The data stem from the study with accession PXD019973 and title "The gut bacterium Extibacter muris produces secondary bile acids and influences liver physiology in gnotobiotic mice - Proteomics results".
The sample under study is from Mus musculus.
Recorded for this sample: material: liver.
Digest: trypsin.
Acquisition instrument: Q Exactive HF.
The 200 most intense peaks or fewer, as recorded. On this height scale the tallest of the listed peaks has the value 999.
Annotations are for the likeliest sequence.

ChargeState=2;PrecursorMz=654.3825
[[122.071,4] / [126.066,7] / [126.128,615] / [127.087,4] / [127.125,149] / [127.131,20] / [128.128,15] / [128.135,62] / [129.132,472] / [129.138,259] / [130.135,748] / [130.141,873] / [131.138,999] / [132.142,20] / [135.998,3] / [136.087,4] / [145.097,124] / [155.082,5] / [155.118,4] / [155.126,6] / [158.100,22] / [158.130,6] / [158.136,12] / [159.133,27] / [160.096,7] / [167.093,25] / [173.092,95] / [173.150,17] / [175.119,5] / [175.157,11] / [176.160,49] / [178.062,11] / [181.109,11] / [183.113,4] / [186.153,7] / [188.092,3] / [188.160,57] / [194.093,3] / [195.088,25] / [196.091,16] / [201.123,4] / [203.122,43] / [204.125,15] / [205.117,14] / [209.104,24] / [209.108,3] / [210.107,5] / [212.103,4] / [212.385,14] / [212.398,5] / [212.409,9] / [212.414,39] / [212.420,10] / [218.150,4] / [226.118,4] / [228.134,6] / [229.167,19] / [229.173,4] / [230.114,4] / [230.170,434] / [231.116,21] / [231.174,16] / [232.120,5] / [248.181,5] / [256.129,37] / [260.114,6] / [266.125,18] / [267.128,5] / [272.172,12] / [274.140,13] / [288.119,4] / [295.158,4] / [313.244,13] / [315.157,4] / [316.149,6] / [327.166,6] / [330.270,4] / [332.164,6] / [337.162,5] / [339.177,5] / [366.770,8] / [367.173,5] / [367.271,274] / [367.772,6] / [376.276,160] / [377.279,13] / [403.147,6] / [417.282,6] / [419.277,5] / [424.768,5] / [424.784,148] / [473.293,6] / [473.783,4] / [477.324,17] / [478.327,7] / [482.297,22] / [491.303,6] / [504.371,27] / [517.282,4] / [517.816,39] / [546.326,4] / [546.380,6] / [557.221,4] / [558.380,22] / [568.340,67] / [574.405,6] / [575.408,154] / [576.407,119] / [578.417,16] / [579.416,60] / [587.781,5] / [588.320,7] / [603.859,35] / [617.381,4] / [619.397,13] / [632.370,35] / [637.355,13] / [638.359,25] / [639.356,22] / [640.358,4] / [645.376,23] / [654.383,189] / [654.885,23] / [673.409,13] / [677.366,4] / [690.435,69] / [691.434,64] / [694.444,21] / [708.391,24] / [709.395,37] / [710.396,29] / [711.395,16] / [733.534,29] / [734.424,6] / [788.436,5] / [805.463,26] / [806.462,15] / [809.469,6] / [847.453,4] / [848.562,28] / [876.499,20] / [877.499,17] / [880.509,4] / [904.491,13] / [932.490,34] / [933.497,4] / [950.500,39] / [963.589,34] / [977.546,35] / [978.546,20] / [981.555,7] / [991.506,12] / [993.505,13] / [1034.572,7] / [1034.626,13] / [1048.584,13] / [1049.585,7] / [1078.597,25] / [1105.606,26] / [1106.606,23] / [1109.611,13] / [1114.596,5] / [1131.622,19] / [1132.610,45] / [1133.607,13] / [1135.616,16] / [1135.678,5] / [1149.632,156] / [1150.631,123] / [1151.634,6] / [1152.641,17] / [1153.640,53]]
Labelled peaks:
376.276  y1+ +K(tmt)
733.534  y2+ +K(tmt)
848.562  y3+ +D
963.589  y4+ +D
482.297  y4++
1034.626  y5+ +A
517.816  y5++
1135.678  y6+ +T
568.340  y6++
603.859  y7++ +A
173.092  b2+ +TA
274.140  b3+ +T
932.490  b7+
473.293  y4-H2O++
473.783  y4-NH3++
155.082  b2-H2O+
256.129  b3-H2O+
327.166  b4-H2O+
557.221  b6-H2O+
145.097  a2+
904.491  a7+
645.376  prec-H2O++
654.383  prec++
288.119  internal-TAD
403.147  internal-TADD
588.320  internal-DDK(tmt)
230.170  tag ion
126.128  reporter
127.125  reporter
127.131  reporter
128.128  reporter
128.135  reporter
129.132  reporter
129.138  reporter
130.135  reporter
130.141  reporter
131.138  reporter
132.142  reporter 13C
231.174  tag ion 13C
377.279  y1+ 13C
654.885  prec++ 13C
933.497  b7+ 13C
Candidate: TATADDK(tmt)K(tmt)
How sure: 99%
Not ruled out: none
Calculated monoisotopic mass: 1306.7498 Da | Matched intensity: 67% | Bond coverage: 7 of 7 | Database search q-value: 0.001 | Precursor neutral mass: 1306.750 Da | Stretches of unproven order: none